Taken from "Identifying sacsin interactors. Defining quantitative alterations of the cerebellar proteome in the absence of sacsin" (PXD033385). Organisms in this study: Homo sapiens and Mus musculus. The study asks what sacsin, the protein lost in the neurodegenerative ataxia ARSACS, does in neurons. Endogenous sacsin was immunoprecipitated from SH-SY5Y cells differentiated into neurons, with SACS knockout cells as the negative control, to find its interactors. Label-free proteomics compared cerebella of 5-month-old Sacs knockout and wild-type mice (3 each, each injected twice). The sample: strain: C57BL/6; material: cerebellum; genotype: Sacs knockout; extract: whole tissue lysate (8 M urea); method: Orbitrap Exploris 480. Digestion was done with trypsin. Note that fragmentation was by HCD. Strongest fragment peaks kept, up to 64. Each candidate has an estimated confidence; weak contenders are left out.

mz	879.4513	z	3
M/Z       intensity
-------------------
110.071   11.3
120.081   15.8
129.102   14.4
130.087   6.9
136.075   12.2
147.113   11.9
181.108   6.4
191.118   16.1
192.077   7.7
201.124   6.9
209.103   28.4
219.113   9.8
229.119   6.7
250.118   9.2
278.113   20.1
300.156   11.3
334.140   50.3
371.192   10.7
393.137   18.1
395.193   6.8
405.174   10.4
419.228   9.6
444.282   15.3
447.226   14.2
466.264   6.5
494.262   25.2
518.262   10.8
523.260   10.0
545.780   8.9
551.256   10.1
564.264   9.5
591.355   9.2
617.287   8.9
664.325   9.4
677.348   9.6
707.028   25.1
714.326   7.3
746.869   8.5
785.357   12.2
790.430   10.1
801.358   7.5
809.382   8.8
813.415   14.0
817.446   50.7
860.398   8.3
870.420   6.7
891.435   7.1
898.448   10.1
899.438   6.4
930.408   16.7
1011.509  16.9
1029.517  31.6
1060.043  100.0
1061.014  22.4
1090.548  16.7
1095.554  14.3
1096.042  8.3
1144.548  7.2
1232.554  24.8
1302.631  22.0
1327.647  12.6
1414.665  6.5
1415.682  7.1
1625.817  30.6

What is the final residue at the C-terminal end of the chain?
It is lysine (K).

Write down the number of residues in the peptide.
24 amino acid residues.

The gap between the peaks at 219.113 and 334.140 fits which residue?
The interval measures 115.027 and matches aspartate (D), residue mass 115.027.

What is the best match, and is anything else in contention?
{"AFDLAPPEAVPQQKDPDPEFPTVK": "probable"}

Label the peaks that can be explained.
y_19^2 1060.043
y_7 817.446
b_3 334.140
y_9 1029.517
y_14 1625.817
internal PPEAV 494.262
b_10 1011.509
b_11-H2O 1090.548
a_2 191.118
Imm-F 120.081
y_4 444.282
y_1-H2O 129.102
y_20^2 1095.554
b_4 447.226
y_14^2 813.415
y_1 147.113
internal DLA 300.156
b_5 518.262
b_2 219.113
a_4 419.228
y_10-NH3^2 564.264
y_5 591.355
y_10 1144.548
y_1-NH3 130.087
internal TV 201.124
internal APPE 395.193
internal DL 229.119

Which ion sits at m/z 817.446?
mz=817.446; ion=y_7; description=the last 7 residues (PEFPTVK), charge 1+

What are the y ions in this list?
y1, y4, y5, y7, y9, y10, y14, y19 and y20.

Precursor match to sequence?
m/z (calc) = 879.4463; error = +5.7 ppm.